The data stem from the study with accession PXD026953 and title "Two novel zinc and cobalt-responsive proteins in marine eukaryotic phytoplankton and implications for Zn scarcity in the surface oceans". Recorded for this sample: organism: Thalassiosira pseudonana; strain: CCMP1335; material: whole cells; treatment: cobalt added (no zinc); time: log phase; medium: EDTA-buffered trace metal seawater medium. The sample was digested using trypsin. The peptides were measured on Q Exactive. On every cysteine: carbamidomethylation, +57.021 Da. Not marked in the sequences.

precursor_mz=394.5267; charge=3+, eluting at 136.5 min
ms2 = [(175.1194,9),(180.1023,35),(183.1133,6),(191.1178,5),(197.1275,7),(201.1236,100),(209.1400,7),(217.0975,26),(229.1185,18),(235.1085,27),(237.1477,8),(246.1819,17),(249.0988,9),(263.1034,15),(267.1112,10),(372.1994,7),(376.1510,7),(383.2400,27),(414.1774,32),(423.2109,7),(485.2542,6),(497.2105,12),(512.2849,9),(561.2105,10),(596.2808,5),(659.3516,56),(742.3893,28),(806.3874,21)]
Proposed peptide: FDLM[+15.9949]FEHVK - very high
Mods: oxidation on M4
Formula: C55H80N12O15S
Backbone bonds with an ion: 6 of 8
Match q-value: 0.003
From protein: Phosphoribulokinase (PRK1, B8BZ40)
Position in protein: 120-128
Neutral mass: 1180.558 Da
Residues the ladder does not order: F1-D2, V8-K9
Peak identities:
m/z 235.1085: a2
m/z 246.1819: y2
m/z 263.1034: b2
m/z 383.2400: y3
m/z 414.1774: int. FEH
m/z 512.2849: y4
m/z 561.2105: int. M[+15.9949]FEH
m/z 659.3516: y5
m/z 742.3893: y6-CH4SO
m/z 806.3874: y6